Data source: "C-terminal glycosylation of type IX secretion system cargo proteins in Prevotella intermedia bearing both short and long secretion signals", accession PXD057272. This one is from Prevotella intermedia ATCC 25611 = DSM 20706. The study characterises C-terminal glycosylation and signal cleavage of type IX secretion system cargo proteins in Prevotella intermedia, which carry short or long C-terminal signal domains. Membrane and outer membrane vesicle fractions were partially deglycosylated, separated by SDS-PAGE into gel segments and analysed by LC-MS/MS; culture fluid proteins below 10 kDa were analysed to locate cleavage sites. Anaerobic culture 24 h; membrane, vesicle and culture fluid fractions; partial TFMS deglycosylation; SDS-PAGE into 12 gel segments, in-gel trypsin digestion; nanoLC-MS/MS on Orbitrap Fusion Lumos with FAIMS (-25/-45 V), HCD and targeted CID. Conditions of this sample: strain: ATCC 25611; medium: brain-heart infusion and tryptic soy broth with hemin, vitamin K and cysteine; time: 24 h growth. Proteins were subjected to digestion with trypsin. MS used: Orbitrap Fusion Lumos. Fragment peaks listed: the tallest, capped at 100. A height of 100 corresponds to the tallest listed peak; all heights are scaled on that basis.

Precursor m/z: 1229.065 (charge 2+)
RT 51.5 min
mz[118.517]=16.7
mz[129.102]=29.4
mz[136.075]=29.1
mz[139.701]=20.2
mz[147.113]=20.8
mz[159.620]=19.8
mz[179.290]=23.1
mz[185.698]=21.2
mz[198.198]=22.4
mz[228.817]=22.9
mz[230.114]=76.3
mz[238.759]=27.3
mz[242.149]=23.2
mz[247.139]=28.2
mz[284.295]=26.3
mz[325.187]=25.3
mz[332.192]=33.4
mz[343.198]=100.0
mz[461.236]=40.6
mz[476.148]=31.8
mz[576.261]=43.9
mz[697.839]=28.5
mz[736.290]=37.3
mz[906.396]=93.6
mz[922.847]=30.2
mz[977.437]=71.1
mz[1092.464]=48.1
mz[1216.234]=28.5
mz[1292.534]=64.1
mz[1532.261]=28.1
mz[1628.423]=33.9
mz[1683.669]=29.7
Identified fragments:
129.102 y(1)-H2O+
136.075 Y immonium
147.113 y(1)+
230.114 internal TQ
242.149 internal QL
325.187 internal ITQ-H2O
332.192 y(3)+
343.198 internal ITQ
461.236 y(4)+
576.261 y(5)+
736.290 y(6)+
906.396 y(8)+
977.437 y(9)+
1092.464 y(10)+
1292.534 y(12)+
Match: YGITQLVFNEAEDAGLC(+57.02)DEANK
Estimated probability: 0.90
Mods: carbamidomethylation on C17; Calculated mass: 2456.1166 Da; Explained intensity: 63%; Backbone bonds with an ion: 9 of 21; Residues whose order the peaks leave open: Y1-E10, A11-E12, G15-L16, A20-N21